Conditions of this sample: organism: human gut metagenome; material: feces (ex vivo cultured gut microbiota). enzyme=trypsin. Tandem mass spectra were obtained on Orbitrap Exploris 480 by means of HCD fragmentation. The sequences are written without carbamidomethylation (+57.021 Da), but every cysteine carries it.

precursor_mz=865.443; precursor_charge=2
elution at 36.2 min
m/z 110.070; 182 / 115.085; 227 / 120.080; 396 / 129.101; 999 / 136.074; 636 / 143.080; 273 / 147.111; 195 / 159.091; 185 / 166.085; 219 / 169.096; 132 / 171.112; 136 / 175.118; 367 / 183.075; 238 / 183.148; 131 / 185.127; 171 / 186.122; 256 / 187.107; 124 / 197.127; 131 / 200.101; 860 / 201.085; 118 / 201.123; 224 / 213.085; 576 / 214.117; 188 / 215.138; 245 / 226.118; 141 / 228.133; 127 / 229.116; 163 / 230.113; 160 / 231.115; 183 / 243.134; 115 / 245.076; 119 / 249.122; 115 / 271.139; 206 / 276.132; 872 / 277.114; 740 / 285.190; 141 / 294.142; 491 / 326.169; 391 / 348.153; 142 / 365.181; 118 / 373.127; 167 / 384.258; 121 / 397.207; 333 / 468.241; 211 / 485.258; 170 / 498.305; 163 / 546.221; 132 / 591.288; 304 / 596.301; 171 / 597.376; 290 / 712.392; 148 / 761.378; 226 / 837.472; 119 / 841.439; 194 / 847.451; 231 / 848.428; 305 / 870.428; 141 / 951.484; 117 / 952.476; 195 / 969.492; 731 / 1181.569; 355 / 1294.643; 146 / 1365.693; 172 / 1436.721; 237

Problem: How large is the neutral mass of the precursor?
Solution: With 1.00728 as the proton mass, (m/z − 1.00728) × 2 = 1728.871 Da.

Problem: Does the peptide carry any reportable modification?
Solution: None.

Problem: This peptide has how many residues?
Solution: Length: 16 residues.

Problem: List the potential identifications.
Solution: VGKVNVDEQPDLAAQF
Certainty: 99%
Other possibilities: -

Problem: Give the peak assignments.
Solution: 115.085: AA-CO internal; 120.080: immonium F; 129.101: a2; 143.080: AA internal; 166.085: y1; 185.127: LA internal; 186.122: GK internal; 200.101: AQ internal; 201.123: DL-CO internal; 213.085: PD internal; 214.117: VN internal; 226.118: QP internal; 229.116: DL internal; 245.076: DE internal; 271.139: AAQ internal; 276.132: y2-H2O; 277.114: y2-NH3; 285.190: b3; 294.142: y2; 326.169: PDL internal; 348.153: y3-NH3; 365.181: y3; 384.258: b4; 397.207: PDLA internal; 468.241: PDLAA internal; 485.258: b9++; 498.305: b5; 591.288: b11++; 596.301: PDLAAQ internal; 597.376: b6; 712.392: b7; 761.378: y7; 841.439: b8; 951.484: b9-H2O; 952.476: b9-NH3; 969.492: b9; 1181.569: b11; 1294.643: b12; 1365.693: b13; 1436.721: b14

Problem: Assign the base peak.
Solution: m/z 129.101 represents a2, namely the first 2 residues (VG), charge 1+, minus CO.

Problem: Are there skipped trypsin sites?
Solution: The chain stayed uncut after K3, which makes 1.